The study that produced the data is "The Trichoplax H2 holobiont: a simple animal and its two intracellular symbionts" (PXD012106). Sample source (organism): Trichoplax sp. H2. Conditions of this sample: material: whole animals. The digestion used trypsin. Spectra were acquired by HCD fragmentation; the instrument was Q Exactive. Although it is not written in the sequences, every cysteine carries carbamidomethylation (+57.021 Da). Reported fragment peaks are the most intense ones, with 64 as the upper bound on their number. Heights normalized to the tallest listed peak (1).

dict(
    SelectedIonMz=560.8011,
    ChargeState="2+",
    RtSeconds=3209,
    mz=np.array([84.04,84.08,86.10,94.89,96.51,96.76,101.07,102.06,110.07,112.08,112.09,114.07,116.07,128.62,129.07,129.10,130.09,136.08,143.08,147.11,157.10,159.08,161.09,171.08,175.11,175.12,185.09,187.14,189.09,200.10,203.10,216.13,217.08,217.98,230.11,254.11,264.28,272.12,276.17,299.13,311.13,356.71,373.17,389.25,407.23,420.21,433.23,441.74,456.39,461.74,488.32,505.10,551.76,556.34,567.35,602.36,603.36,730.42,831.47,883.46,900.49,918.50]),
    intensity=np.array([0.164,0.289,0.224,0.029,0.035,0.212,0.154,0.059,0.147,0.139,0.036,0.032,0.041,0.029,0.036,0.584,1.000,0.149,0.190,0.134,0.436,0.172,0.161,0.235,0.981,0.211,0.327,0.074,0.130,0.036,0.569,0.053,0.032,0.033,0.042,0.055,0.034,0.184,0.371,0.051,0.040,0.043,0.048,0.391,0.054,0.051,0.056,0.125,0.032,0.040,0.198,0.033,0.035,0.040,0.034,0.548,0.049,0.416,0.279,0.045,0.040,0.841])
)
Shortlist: {"TTSTQNVITR": "99%"}
Modified residues: none
Molecular formula: C45H81N15O18
Calculated monoisotopic mass: 1119.5884 Da
Precursor mass error: -0.7 ppm
Matched intensity: 59%
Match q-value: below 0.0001
Protein: Uncharacterized protein (TRIADDRAFT_60461, B3S898)
Position in protein: 103-112
Neutral mass: 1119.588 Da
Ions assigned: 175.12: y1; 276.17: y2; 389.25: y3; 488.32: y4; 602.36: y5; 730.42: y6; 831.47: y7; 918.50: y8; 203.10: b2; 356.71: y6-H2O 2+; 407.23: y7-H2O 2+; 900.49: y8-H2O; 185.09: b2-H2O; 272.12: b3-H2O; 373.17: b4-H2O; 175.11: a2; 161.09: int. TS-CO; 171.08: int. TS-H2O; 189.09: int. TS; 230.11: int. TQ; 84.04: Imm-Q-NH3; 86.10: Imm-L/I; 101.07: Imm-Q; 112.09: Imm-R-NH3